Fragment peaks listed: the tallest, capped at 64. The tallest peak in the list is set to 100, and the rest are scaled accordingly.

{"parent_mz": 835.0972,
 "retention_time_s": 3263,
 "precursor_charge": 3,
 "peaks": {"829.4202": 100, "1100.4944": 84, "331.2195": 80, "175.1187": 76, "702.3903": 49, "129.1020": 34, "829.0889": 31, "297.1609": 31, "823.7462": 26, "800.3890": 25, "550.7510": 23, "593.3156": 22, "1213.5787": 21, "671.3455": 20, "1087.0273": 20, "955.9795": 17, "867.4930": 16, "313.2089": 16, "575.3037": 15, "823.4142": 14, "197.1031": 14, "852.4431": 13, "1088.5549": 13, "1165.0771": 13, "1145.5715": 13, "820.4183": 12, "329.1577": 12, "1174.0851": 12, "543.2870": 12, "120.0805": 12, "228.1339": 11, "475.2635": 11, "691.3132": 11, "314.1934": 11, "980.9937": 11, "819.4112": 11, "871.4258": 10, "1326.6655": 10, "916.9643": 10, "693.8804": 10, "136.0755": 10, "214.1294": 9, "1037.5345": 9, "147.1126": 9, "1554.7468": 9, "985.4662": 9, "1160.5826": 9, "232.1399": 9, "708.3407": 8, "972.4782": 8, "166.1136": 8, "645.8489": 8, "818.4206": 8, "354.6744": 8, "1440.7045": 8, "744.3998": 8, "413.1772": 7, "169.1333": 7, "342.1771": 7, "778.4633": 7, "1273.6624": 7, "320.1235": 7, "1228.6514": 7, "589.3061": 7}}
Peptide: GRDTLQEANDILNNLKDFDRR (99%)
PTMs: none
Formula: C104H171N35O37
Monoisotopic mass: 2502.2575 Da
Protein match: Laminin subunit gamma-1 (LAMC1, P11047)
Protein positions: 1356-1376
Measured neutral mass: 2502.270 Da
Order not shown by the fragments: G1-R2, L15-K16, F18-D19
Interpreted peaks:
  829.4202 precursor-NH3^3
  1100.4944 b10
  331.2195 y2
  175.1187 y1
  702.3903 y11^2
  829.0889 precursor-H2O^3
  297.1609 y4^2
  800.3890 b7
  550.7510 b10^2
  593.3156 y4
  1213.5787 b11
  671.3455 b6
  1087.0273 b19^2
  955.9795 b17^2
  313.2089 y2-H2O
  575.3037 y4-H2O
  197.1031 b2-NH3
  852.4431 y14^2
  1165.0771 b20^2
  1145.5715 y19^2
  329.1577 b3
  543.2870 b5
  120.0805 imm(F)
  228.1339 int LN
  475.2635 y7^2
  691.3132 y5-NH3
  314.1934 y2-NH3
  980.9937 y16^2
  819.4112 y6-NH3
  871.4258 b8
  1326.6655 b12
  916.9643 y15^2
  693.8804 y11-NH3^2
  214.1294 b2
  1037.5345 y17^2
  1554.7468 b14
  985.4662 b9
  1160.5826 y9-NH3
  708.3407 y5
  972.4782 y16-NH3^2
  166.1136 y2^2
  645.8489 y10^2
  818.4206 y6-H2O
  354.6744 y5^2
  1440.7045 b13
  413.1772 b4-NH3
  342.1771 int LNN
  1273.6624 y10-NH3
  589.3061 y9^2

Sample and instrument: The specimen is from Homo sapiens. Recorded for this sample: clinical group: histologically normal; time: fetal; material: heart; extract: basic reversed-phase peptide fractionation; method: basic reversed-phase fractionation, LTQ Orbitrap Elite; fraction: 14. Peptides were produced with trypsin as the protease. Which fragmentation method? HCD.